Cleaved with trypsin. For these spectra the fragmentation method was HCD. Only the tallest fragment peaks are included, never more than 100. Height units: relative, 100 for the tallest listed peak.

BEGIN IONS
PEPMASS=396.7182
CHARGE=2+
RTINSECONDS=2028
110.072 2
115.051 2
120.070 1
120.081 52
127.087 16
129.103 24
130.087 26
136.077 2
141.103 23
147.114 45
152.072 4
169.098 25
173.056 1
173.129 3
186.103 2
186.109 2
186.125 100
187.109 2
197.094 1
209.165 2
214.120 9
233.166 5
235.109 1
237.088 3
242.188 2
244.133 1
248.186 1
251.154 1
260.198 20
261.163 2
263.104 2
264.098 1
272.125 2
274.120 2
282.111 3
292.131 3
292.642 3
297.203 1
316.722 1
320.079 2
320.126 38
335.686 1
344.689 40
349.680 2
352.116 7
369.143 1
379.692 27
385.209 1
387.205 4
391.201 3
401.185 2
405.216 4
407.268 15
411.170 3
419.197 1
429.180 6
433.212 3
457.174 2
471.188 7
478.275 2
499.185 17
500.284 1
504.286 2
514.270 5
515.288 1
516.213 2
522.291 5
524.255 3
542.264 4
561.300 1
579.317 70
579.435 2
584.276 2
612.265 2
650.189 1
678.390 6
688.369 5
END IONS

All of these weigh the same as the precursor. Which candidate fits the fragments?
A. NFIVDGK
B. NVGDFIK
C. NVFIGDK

Choice B, NVGDFIK. The counts of b and y ions that match are 2 for A, 7 for B and 4 for C.

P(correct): 0.99
Fragment annotation: 120.08 = imm(F), 129.10 = y1-H2O+, 130.09 = y1-NH3+, 147.11 = y1+, 173.06 = int GD, 186.13 = a2+, 197.09 = b2-NH3+, 214.12 = b2+, 233.17 = int FI-CO, 235.11 = int DF-CO, 242.19 = y2-H2O+, 260.20 = y2+, 261.16 = int FI, 263.10 = int DF, 272.13 = int VGD, 320.13 = int GDF, 369.14 = b4-NH3+, 407.27 = y3+, 419.20 = int VGDF, 433.21 = int GDFI, 504.29 = y4-H2O+, 516.21 = b5-NH3+, 522.29 = y4+, 579.32 = y5+, 678.39 = y6+